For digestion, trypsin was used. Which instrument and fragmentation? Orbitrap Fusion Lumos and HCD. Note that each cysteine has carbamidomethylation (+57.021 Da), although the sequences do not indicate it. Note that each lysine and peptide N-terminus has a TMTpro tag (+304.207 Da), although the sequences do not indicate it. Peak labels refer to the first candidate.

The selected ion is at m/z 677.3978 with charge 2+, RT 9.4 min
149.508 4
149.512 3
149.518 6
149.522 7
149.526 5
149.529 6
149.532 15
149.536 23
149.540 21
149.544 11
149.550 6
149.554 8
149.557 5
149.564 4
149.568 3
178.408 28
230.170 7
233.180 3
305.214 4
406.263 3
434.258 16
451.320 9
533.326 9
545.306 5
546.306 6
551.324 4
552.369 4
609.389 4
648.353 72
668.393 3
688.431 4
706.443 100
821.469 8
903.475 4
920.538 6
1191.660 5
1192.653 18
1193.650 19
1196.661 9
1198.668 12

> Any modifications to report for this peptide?
No modification to report.

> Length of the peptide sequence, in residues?
Residue count: 7.

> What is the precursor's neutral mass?
A neutral mass of 1352.781 Da follows from (m/z − 1.00728) × 2.

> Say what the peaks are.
{"451.320": "y(1)", "552.369": "y(2)", "609.389": "y(3)", "706.443": "y(4)", "821.469": "y(5)", "920.538": "y(6)", "434.258": "b(1)", "533.326": "b(2)", "648.353": "b(3)", "903.475": "b(6)", "688.431": "y(4)-H2O", "406.263": "a(1)", "668.393": "p-H2O²⁺", "305.214": "intact tag"}

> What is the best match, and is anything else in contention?
EVDPGTK 0.99